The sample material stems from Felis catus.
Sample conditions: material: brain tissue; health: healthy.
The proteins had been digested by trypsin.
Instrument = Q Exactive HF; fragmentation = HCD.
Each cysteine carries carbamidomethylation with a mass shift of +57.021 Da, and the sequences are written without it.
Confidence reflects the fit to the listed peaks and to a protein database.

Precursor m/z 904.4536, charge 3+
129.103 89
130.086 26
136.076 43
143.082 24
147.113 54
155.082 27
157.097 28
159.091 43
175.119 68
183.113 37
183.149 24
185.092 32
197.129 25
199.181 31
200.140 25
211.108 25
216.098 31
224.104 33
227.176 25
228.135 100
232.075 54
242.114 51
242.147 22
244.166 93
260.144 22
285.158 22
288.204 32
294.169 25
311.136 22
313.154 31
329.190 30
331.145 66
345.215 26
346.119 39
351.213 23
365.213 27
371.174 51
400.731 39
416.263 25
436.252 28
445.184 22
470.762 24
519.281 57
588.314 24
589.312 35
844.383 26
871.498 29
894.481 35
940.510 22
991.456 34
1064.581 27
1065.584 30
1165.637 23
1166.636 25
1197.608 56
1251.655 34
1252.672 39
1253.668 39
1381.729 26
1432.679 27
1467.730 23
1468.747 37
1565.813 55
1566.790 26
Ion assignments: 147.11 y1 | 844.38 y8 | 991.46 y9 | 1432.68 y14 | 294.17 b2 | 519.28 b4 | 260.14 b4²⁺ | 365.21 b6²⁺ | 400.73 b7²⁺ | 871.50 b8 | 436.25 b8²⁺ | 129.10 y1-H2O | 130.09 y1-NH3 | 940.51 b9-H2O | 470.76 b9-H2O²⁺
Best candidate: RHPQPLAASFSSPGSSLFSSFSSAMK, probable, 90%
Mods: none
Chemical formula: C120H183N33O37S
Calculated mass: 2710.3173 Da
Intensity explained: 23%
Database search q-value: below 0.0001
Protein match: Synapsin III (SYN3, A0ABI7ZEI3)
Residues: 43-68